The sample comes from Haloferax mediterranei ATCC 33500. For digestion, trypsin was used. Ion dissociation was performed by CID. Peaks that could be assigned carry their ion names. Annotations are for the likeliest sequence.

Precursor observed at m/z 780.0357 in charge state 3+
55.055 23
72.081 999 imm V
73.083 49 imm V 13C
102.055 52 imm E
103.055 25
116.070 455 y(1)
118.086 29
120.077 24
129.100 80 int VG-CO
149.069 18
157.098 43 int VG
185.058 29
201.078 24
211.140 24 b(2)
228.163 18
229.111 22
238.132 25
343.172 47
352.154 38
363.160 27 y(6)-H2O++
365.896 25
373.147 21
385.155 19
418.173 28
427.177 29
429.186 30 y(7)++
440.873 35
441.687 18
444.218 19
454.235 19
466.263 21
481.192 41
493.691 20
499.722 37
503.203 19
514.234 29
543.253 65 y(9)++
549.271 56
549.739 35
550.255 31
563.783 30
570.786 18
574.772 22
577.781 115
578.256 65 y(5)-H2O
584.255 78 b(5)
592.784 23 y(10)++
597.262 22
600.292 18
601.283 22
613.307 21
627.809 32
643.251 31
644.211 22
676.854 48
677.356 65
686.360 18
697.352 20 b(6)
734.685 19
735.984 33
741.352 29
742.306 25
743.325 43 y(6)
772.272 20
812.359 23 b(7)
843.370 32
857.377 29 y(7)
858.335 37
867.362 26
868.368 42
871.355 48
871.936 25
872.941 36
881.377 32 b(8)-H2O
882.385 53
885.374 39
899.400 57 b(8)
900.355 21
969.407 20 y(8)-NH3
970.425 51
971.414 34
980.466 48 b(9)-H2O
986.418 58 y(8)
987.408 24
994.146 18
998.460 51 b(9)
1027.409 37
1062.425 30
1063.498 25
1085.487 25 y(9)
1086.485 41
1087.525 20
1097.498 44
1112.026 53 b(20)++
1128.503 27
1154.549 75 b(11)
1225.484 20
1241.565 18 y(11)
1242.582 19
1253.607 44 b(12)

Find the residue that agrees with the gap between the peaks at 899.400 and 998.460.
The distance between the peaks is 99.060, which fits the residue mass of valine (V), 99.068.

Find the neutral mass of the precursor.
The expression (m/z − 1.00728) × 3 evaluates to 2337.085 Da.

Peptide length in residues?
It contains 21 residues.

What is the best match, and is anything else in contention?
1. LPEDEIDSVVGVVENFEDHVP (confidence 99%)

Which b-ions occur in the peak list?
b2, b5, b6, b7, b8, b9, b11, b12 and b20.